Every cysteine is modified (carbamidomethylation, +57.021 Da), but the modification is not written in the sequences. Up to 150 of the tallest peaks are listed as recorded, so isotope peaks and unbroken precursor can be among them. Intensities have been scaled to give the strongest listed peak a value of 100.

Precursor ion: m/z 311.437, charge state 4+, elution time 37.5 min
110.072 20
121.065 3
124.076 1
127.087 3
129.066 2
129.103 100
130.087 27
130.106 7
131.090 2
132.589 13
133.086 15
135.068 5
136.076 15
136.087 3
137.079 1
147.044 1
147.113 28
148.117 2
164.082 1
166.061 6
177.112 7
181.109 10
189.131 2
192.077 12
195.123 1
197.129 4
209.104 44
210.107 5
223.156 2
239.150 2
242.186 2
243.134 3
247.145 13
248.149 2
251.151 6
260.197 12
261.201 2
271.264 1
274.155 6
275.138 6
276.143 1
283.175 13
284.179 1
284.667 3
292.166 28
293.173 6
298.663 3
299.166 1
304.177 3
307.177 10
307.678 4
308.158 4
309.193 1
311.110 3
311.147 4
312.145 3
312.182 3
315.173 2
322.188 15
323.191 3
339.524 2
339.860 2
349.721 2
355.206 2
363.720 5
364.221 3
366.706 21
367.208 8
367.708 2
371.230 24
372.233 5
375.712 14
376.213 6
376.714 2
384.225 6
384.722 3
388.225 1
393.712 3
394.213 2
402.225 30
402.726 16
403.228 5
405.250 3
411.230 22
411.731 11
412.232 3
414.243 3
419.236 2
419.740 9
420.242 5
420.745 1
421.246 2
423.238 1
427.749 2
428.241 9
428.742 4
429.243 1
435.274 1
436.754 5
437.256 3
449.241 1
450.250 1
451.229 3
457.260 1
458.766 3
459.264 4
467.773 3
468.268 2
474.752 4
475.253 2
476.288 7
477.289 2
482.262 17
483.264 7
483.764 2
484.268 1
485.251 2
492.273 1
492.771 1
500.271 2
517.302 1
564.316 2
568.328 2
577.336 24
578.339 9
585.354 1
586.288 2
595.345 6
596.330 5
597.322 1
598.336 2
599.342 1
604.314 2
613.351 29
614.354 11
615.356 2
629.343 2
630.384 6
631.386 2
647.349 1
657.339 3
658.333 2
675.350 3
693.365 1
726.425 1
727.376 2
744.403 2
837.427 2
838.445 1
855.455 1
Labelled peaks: 147.113 = y(1) +K, 260.197 = y(2) +L, 517.302 = y(4) +EQ, 630.384 = y(5) +L, 384.225 = y(6)^2 +H, 419.740 = y(7)^2 +A, 292.166 = b(2) +KY, 405.250 = b(3) +L, 476.288 = b(4) +A, 613.351 = b(5) +H, 307.177 = b(5)^2, 726.425 = b(6) +L, 363.720 = b(6)^2, 428.241 = b(7)^2 +E, 492.273 = b(8)^2 +Q, 129.103 = y(1)-H2O, 130.087 = y(1)-NH3, 242.186 = y(2)-H2O, 371.230 = y(3)-NH3, 500.271 = y(4)-NH3, 375.712 = y(6)-NH3^2, 411.230 = y(7)-NH3^2, 467.773 = y(8)-NH3^2, 274.155 = b(2)-H2O, 275.138 = b(2)-NH3, 388.225 = b(3)-NH3, 459.264 = b(4)-NH3, 298.663 = b(5)-NH3^2, 355.206 = b(6)-NH3^2, 838.445 = b(7)-NH3, 419.236 = b(7)-H2O^2, 585.354 = a(5), 181.109 = internal AH-CO, 209.104 = internal AH, 223.156 = internal HL-CO, 243.134 = internal LE, 251.151 = internal HL, 322.188 = internal LAH, 435.274 = internal LAHL, 451.229 = internal AHLE, 485.251 = internal YLAH, 110.072 = imm. H, 136.076 = imm. Y, 130.106 = y(1)-H2O M+1, 131.090 = y(1)-NH3 M+1, 137.079 = imm. Y M+1, 148.117 = y(1) M+1, 210.107 = internal AH M+1, 261.201 = y(2) M+1, 276.143 = b(2)-NH3 M+1, 299.166 = b(5)-NH3^2 M+1, 307.678 = b(5)^2 M+1, 323.191 = internal LAH M+1, 364.221 = b(6)^2 M+1, 372.233 = y(3)-NH3 M+1, 376.213 = y(6)-NH3^2 M+1, 376.714 = y(6)-NH3^2 M+2, 411.731 = y(7)-NH3^2 M+1, 412.232 = y(7)-NH3^2 M+2, 420.242 = y(7)^2 M+1, 420.745 = y(7)^2 M+2, 428.742 = b(7)^2 M+1, 429.243 = b(7)^2 M+2, 477.289 = b(4) M+1, 492.771 = b(8)^2 M+1, 614.354 = b(5) M+1, 615.356 = b(5) M+2, 631.386 = y(5) M+1
Best match: KYLAHLEQLK (99%)
Mods: none
Elemental formula: C58H95N15O15
Matched intensity: 61%
Cleavages seen: 8 of 9
Neutral mass: 1241.719 Da
Residues whose order the peaks leave open: K1-Y2

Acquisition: Derived from Homo sapiens. Proteolysis was carried out with trypsin. Fragmented by HCD.